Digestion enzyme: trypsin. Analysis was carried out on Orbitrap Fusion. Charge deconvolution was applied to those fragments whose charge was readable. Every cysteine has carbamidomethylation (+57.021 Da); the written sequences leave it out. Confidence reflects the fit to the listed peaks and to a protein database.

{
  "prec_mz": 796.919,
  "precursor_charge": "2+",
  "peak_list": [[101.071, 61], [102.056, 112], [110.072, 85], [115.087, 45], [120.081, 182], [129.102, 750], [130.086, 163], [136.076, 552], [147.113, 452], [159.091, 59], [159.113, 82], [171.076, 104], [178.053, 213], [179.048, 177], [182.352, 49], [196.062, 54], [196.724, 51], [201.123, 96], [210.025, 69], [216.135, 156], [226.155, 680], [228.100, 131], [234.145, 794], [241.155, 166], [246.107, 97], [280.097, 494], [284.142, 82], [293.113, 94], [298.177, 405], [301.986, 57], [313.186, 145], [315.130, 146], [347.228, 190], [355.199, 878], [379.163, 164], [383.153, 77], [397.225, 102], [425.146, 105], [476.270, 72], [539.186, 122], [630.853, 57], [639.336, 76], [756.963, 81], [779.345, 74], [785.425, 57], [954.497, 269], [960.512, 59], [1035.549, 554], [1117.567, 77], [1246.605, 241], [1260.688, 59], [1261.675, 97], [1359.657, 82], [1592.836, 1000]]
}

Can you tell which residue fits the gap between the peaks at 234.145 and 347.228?
The distance between the peaks is 113.083, which fits the residue mass of leucine or isoleucine (L/I), 113.084.

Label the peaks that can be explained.
147.113 y(1)+ +K | 234.145 y(2)+ +S | 347.228 y(3)+ +I | 476.270 y(4)+ +E | 639.336 y(5)+ +Y | 1035.549 y(8)+ +PWI | 1260.688 y(10)+ +PK | 630.853 y(10)++ | 246.107 b(3)+ +SGT | 954.497 b(9)+ | 1117.567 b(10)+ +Y | 1246.605 b(11)+ +E | 129.102 y(1)-H2O+ | 130.086 y(1)-NH3+ | 216.135 y(2)-H2O+ | 228.100 b(3)-H2O+ | 315.130 b(4)-H2O+ | 1592.836 p+ | 313.186 int(SPK) | 397.225 int(PWI) | 102.056 immonium E | 136.076 immonium Y | 159.091 immonium W

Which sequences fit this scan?
1. SGTSPKPWIYEISK (0.99)

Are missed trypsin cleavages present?
There are none.

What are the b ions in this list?
b3, b9, b10 and b11.

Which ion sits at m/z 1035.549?
Ion y(8)+ is the peak at m/z 1035.549: the last 8 residues (PWIYEISK), charge 1+.